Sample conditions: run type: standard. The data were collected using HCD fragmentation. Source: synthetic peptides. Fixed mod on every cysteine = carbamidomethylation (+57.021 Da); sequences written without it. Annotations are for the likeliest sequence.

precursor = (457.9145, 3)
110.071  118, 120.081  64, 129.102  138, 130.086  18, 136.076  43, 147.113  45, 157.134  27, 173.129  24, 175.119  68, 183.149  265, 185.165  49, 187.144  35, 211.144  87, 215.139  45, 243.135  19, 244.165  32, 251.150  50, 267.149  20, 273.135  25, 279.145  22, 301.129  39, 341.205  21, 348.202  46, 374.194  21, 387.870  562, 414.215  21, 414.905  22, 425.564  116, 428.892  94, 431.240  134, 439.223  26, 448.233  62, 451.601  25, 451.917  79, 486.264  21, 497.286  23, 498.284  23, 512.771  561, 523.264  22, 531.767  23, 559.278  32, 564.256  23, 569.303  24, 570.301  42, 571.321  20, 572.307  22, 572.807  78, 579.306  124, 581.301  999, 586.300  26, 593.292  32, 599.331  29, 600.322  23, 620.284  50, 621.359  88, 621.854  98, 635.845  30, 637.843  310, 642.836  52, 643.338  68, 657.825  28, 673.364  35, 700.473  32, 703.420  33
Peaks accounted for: 175.119 = y1; 431.240 = y7++; 512.771 = y8++; 581.301 = y9++; 387.870 = y9+++; 637.843 = y10++; 425.564 = y10+++; 211.144 = b2; 348.202 = b3; 559.278 = y4-NH3; 183.149 = a2; 451.917 = p-H2O+++; 187.144 = internal TI-CO; 215.139 = internal TI; 251.150 = internal LH; 273.135 = internal HY-CO; 301.129 = internal HY; 414.215 = internal LHY; 110.071 = imm(H); 136.076 = imm(Y)
Rank 1: PLHYATIMNRR 0.98
Molecular formula: C60H98N20O15S | Calculated monoisotopic mass: 1370.7241 Da | Precursor error: -1.8 ppm | Matched intensity: 67% | Bonds covered: 5 of 10 | Measured neutral mass: 1370.722 Da